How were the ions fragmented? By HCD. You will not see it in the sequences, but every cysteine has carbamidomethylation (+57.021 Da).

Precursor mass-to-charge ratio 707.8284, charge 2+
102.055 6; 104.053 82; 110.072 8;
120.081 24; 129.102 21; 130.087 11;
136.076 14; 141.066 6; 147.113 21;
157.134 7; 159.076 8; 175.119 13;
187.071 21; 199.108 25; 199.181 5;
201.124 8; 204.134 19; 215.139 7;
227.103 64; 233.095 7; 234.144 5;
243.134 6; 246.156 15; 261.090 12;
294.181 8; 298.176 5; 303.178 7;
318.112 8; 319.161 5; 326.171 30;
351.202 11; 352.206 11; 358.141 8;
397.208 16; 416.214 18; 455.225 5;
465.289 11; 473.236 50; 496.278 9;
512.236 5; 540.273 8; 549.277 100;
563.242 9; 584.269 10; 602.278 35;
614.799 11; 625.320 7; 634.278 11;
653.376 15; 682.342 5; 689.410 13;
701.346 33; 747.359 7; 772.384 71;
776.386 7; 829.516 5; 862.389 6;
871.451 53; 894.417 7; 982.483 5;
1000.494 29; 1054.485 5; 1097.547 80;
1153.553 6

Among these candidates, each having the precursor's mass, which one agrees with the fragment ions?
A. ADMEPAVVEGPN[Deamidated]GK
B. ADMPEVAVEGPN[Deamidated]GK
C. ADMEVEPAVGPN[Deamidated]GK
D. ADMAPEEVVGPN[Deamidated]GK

Best fit: B

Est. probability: 0.99
Peak annotations: 147.113 y1 +K | 204.134 y2 +G | 319.161 y3 +N[Deamidated] | 416.214 y4 +P | 473.236 y5 +G | 602.278 y6 +E | 701.346 y7 +V | 772.384 y8 +A | 871.451 y9 +V | 1000.494 y10 +E | 1097.547 y11 +P | 549.277 y11^2 | 614.799 y12^2 +M | 187.071 b2 +AD | 318.112 b3 +M | 129.102 y1-18 | 130.087 y1-17 | 584.269 y6-18 | 982.483 y10-18 | 540.273 y11-18^2 | 159.076 a2 | 199.108 int PE-28 | 227.103 int PE | 326.171 int PEV | 358.141 int MPE | 397.208 int PEVA | 496.278 int PEVAV | 625.320 int PEVAVE | 102.055 imm(E) | 104.053 imm(M)